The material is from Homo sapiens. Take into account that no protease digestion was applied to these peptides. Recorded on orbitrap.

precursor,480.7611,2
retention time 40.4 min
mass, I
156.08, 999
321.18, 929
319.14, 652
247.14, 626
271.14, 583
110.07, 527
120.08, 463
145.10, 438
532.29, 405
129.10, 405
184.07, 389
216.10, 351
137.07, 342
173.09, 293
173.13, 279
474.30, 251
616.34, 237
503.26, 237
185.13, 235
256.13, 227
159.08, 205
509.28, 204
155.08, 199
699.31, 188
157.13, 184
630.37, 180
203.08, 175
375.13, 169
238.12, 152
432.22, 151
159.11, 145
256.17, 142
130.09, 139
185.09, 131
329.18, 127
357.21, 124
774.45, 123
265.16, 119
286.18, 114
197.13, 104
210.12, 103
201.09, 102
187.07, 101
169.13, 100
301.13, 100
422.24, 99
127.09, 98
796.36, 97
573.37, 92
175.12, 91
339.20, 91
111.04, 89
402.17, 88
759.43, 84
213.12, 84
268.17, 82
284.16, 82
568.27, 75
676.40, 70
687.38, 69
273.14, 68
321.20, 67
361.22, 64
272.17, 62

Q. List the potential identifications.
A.
* ATTALAIYH [99%]

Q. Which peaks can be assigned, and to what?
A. 156.08: y1+, 319.14: y2+, 432.22: y3+, 503.26: y4+, 616.34: y5+, 687.38: y6+, 173.09: b2+, 301.13: y2-H2O+, 155.08: b2-H2O+, 256.13: b3-H2O+, 145.10: a2+, 256.17: int ALA, 268.17: int TAL-H2O, 286.18: int TAL, 357.21: int TALA, 110.07: Imm-H

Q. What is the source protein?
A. Lysosomal-associated transmembrane protein 5 (LAPTM5, Q13571), residues 20 to 28.

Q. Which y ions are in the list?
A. y1, y2, y3, y4, y5 and y6.

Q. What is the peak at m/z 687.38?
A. At m/z 687.38: y6+, corresponding to the last 6 residues (ALAIYH), charge 1+.

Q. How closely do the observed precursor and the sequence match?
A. Calc. m/z 480.7611, error 0.0 ppm.